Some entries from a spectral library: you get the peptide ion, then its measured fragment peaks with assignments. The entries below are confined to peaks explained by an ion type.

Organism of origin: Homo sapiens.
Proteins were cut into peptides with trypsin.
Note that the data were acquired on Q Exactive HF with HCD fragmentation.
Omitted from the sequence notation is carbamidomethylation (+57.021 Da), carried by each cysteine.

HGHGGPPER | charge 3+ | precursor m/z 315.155
70.066|100 imm P
84.045|5 imm E-H2O
102.055|3 imm E
110.072|19 imm H
112.087|3 imm R-NH3
166.577|15 b3 2+
175.119|20 y1
195.088|25 b2
223.599|19 b5 2+
249.638|12 y4 2+
252.110|4 internal-GHG
272.124|2 b6 2+
383.205|3 y3-H2O
401.215|44 y3
418.194|4 a5
428.177|2 b5-H2O
446.190|25 b5
498.269|12 y4
555.290|3 y5
612.309|4 y6
Reliability: confident

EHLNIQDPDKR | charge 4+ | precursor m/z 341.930
101.071|37 imm Q
102.055|25 a1
110.072|70 imm H
158.093|13 y1-NH3
175.119|77 y1
249.098|58 b2-H2O
258.151|100 y4 2+
267.109|32 b2
303.214|72 y2
315.664|15 y5 2+
362.182|22 b3-H2O
370.689|19 y6-H2O 2+
371.181|55 y6-NH3 2+
380.194|24 b3
418.242|28 y3
494.234|19 b4
515.294|33 y4
Reliability: confident

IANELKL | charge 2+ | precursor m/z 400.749
84.045|3 imm E-H2O
84.081|8 imm K-NH3
86.097|100 imm L/I
87.056|3 imm N
102.055|2 imm E
132.102|1 y1
157.133|12 a2
185.128|7 b2
242.186|3 y2-H2O
260.197|9 y2
315.130|4 internal-ANE
357.177|3 internal-NEL
373.282|3 y3
428.214|2 b4
616.366|3 y5
687.404|5 y6
Reliability: probable

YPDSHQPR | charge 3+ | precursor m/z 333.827
70.066|83 imm P
84.045|14 imm Q-NH3
101.071|8 imm Q
110.072|84 imm H
112.087|8 imm R-NH3
136.076|100 imm Y
158.092|9 y1-NH3
175.119|41 y1
272.172|18 y2
279.471|6 y7 3+
312.662|7 y5 2+
370.175|7 y6 2+
418.703|24 y7 2+
624.322|11 y5
739.361|11 y6
Reliability: confident

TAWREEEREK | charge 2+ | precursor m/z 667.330
129.103|13 y1-H2O
145.097|7 a2
147.113|5 y1
159.092|11 imm W
173.092|7 b2
432.255|10 y3
515.266|3 b4
529.754|18 b8 2+
561.299|25 y4
572.772|8 y8-NH3 2+
585.771|7 b9-NH3 2+
594.276|20 b9 2+
616.807|4 y9 2+
644.311|6 b5
658.323|59 precursor-H2O 2+
658.817|100 precursor-NH3 2+
690.344|6 y5
745.361|4 a6
773.354|25 b6
801.366|5 y6-H2O
819.378|9 y6
902.403|14 b7
958.459|5 y7-NH3
1144.551|6 y8-NH3
Reliability: confident